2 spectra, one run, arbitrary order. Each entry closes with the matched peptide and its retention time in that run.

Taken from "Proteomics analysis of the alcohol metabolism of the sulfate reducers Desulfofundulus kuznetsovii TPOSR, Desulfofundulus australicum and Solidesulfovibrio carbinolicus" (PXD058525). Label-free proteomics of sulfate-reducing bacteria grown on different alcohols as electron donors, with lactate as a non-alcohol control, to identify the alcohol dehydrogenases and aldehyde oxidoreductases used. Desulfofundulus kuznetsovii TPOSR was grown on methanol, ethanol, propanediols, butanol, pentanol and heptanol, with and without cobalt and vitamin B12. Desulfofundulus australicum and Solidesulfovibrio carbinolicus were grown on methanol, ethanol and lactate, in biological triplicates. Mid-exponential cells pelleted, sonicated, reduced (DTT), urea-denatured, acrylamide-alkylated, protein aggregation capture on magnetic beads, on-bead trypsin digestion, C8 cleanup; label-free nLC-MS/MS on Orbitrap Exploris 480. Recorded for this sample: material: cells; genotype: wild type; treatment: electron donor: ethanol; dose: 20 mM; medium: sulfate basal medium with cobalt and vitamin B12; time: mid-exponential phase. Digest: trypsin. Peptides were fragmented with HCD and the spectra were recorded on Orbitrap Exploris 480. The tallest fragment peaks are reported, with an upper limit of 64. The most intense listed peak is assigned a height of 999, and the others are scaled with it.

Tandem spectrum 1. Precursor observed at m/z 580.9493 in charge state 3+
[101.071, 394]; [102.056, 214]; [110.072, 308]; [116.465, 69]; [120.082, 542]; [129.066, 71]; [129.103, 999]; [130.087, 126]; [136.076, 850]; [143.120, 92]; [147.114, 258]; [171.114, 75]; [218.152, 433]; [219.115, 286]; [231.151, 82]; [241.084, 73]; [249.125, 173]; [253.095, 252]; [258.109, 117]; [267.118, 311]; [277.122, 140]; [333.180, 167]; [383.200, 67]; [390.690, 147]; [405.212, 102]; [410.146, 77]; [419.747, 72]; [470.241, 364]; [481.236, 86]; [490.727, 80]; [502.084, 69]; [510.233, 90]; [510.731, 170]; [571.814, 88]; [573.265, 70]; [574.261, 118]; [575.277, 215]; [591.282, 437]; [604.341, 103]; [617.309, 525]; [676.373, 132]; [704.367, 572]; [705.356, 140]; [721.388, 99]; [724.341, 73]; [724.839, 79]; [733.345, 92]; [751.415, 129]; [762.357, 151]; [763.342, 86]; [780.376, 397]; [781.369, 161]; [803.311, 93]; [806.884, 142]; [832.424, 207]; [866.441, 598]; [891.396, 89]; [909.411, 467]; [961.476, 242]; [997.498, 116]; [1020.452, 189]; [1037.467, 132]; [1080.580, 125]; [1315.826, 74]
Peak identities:
y1: 147.114
y2: 218.152
y3: 333.180
y4: 470.241
y5: 617.309
y6: 780.376
y6(2+): 390.690
y7: 909.411
y8: 1037.467
y12(2+): 733.345
y13(2+): 806.884
b3: 405.212
b5: 591.282
b6: 704.367
b7: 832.424
b8: 961.476
b8(2+): 481.236
b12(2+): 762.357
y1-18: 129.103
y1-17: 130.087
y6-17: 763.342
y7-18: 891.396
y8-17: 1020.452
y8-18(2+): 510.233
y8-17(2+): 510.731
y12-18(2+): 724.341
y12-17(2+): 724.839
b5-18: 573.265
b5-17: 574.261
a6: 676.373
p-17(3+): 575.277
internal-GL-28: 143.120
internal-GL: 171.114
internal-FE-28: 249.125
internal-HN[+0.9840]: 253.095
internal-QE: 258.109
internal-FE: 277.122
imm Q: 101.071
imm E: 102.056
imm H: 110.072
imm F: 120.082
imm Y: 136.076
Proposed peptide: KFEEGLQEYFHN[+0.9840]AK
Match probability: 99%
RT: 24.3 min

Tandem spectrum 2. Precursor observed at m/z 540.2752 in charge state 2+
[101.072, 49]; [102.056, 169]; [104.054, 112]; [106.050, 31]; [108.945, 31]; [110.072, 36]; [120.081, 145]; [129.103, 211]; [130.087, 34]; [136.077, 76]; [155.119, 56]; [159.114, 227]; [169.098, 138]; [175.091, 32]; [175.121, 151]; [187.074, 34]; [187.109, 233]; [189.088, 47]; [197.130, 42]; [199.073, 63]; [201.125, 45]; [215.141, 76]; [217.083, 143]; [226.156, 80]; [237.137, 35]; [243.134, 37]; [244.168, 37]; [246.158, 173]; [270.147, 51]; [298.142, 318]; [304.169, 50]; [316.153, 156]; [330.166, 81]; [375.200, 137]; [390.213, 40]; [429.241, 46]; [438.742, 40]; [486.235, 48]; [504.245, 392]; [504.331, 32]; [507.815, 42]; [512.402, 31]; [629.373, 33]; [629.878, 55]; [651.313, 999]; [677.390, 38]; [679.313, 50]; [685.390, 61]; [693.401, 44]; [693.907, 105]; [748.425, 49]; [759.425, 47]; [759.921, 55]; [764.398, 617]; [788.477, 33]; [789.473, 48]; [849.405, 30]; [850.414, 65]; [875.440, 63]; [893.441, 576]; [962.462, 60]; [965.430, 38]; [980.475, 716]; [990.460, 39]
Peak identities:
y1: 175.121
y2: 246.158
y3: 375.200
y4: 504.245
y5: 651.313
y6: 764.398
y7: 893.441
y8: 980.475
b2: 187.109
b3: 316.153
b4: 429.241
y4-18: 486.235
y8-18: 962.462
b2-18: 169.098
b3-18: 298.142
a2: 159.114
internal-SE-28: 189.088
internal-SE-18: 199.073
internal-EL-28: 215.141
internal-SE: 217.083
internal-EL: 243.134
internal-SEL: 330.166
imm E: 102.056
imm F: 120.081
Proposed peptide: VSELFEEAR
Match probability: 99%
RT: 21.8 min